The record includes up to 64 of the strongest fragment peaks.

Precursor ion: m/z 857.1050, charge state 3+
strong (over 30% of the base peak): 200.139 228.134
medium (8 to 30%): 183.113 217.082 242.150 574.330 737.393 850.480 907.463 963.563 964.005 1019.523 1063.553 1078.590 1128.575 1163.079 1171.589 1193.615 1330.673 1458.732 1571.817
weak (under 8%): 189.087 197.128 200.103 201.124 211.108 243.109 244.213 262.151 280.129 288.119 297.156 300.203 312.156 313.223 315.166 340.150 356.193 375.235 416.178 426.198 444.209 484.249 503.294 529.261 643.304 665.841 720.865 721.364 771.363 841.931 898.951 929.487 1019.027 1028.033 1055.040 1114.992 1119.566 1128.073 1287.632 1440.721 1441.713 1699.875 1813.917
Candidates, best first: {"NLSEAQINQIQHDDILYAQLSR": "very strong"}
Bond coverage: 19 of 21
Protein: VPS9 domain-containing protein (EHI_163600, C4M3U1)
Residues: 126-147
Protein's organism: Entamoeba histolytica
Marked peaks: y2 at 262.151, y3 at 375.235, y4 at 503.294, y5 at 574.330, y6 at 737.393, y7 at 850.480, y8 at 963.563, y9 at 1078.590, y10 at 1193.615, y11 at 1330.673, y11++ at 665.841, y12 at 1458.732, y13 at 1571.817, y14 at 1699.875, y15 at 1813.917, y15++ at 907.463, y16++ at 964.005, y17++ at 1028.033, y18++ at 1063.553, y19++ at 1128.073, y20++ at 1171.589, b2 at 228.134, b3 at 315.166, b4 at 444.209, b6 at 643.304, y12-H2O at 1440.721, y12-NH3 at 1441.713, y12-H2O++ at 720.865, y12-NH3++ at 721.364, y14-NH3++ at 841.931, y15-NH3++ at 898.951, y17-H2O++ at 1019.027, y17-NH3++ at 1019.523, y18-NH3++ at 1055.040, y19-NH3++ at 1119.566, y20-NH3++ at 1163.079, b2-NH3 at 211.108, b3-H2O at 297.156, b4-H2O at 426.198, a2 at 200.139, internal LS-H2O at 183.113, internal SE-CO at 189.087, internal AQ at 200.103, internal LS at 201.124, internal SE at 217.082, internal QI at 242.150, internal NQ at 243.109, internal SEA at 288.119, internal QIN at 356.193, internal SEAQ at 416.178, internal QINQ at 484.249, y19++ isotope at 1128.575

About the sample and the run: The sample was obtained from Entamoeba histolytica HM-1:IMSS. Sample conditions: strain: HM-1:IMSS; material: trophozoites; genotype: empty vector (pEhEx-HA mock); treatment: DSP crosslinking; medium: BIS medium; extract: anti-HA co-immunoprecipitation eluate. Proteins were proteolysed with trypsin. MS instrument: Orbitrap Fusion Lumos.